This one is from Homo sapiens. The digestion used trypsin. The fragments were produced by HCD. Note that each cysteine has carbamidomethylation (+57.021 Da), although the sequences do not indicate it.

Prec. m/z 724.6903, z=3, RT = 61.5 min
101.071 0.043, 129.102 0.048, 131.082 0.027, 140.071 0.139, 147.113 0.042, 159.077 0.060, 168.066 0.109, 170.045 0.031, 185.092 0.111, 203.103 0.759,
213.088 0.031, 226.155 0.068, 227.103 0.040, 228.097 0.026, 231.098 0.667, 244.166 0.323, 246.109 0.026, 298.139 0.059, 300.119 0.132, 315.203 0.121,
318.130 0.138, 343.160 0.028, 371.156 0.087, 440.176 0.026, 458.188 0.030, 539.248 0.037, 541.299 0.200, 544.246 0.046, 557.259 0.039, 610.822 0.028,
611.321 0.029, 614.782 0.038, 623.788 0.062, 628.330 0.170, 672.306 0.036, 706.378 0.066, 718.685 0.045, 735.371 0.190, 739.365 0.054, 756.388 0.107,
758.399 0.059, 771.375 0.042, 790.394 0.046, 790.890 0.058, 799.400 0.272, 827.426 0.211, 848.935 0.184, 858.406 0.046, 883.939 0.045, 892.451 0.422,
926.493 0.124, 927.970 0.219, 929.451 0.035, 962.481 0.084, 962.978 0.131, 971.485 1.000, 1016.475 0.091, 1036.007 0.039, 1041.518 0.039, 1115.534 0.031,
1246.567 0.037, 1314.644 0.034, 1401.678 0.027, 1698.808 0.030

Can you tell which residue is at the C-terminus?
K, lysine.

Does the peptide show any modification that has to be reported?
No.

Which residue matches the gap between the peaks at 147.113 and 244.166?
A residue mass of 97.053, that of proline (P), matches the observed gap of 97.053.

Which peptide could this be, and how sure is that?
TESASVQGRNTDVAQSPEAPK (confident, 99%)

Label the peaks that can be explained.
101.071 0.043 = imm. Q, 129.102 0.048 = y1-H2O, 131.082 0.027 = int. SA-CO, 140.071 0.139 = n/a, 147.113 0.042 = y1, 159.077 0.060 = int. SA, 168.066 0.109 = n/a, 170.045 0.031 = n/a, 185.092 0.111 = int. SP, 203.103 0.759 = a2,
213.088 0.031 = b2-H2O, 226.155 0.068 = y2-H2O, 227.103 0.040 = int. PE, 228.097 0.026 = int. SAS-H2O, 231.098 0.667 = b2, 244.166 0.323 = y2, 246.109 0.026 = int. SAS, 298.139 0.059 = int. PEA, 300.119 0.132 = b3-H2O, 315.203 0.121 = y3,
318.130 0.138 = b3, 343.160 0.028 = n/a, 371.156 0.087 = b4-H2O, 440.176 0.026 = n/a, 458.188 0.030 = b5-H2O, 539.248 0.037 = n/a, 541.299 0.200 = y5, 544.246 0.046 = n/a, 557.259 0.039 = b6-H2O, 610.822 0.028 = n/a,
611.321 0.029 = n/a, 614.782 0.038 = b12-H2O++, 623.788 0.062 = b12++, 628.330 0.170 = y6, 672.306 0.036 = n/a, 706.378 0.066 = n/a, 718.685 0.045 = p-H2O+++, 735.371 0.190 = y14++, 739.365 0.054 = y7-NH3, 756.388 0.107 = y7,
758.399 0.059 = n/a, 771.375 0.042 = n/a, 790.394 0.046 = y15-H2O++, 790.890 0.058 = y15-NH3++, 799.400 0.272 = y15++, 827.426 0.211 = y8, 848.935 0.184 = y16++, 858.406 0.046 = n/a, 883.939 0.045 = y17-NH3++, 892.451 0.422 = y17++,
926.493 0.124 = y9, 927.970 0.219 = y18++, 929.451 0.035 = n/a, 962.481 0.084 = y19-H2O++, 962.978 0.131 = y19-NH3++, 971.485 1.000 = y19++, 1016.475 0.091 = n/a, 1036.007 0.039 = y20++, 1041.518 0.039 = y10, 1115.534 0.031 = n/a,
1246.567 0.037 = b12, 1314.644 0.034 = n/a, 1401.678 0.027 = n/a, 1698.808 0.030 = n/a

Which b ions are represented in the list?
b2, b3 and b12.

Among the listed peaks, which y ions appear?
y1, y2, y3, y5, y6, y7, y8, y9, y10, y14, y15, y16, y17, y18, y19 and y20.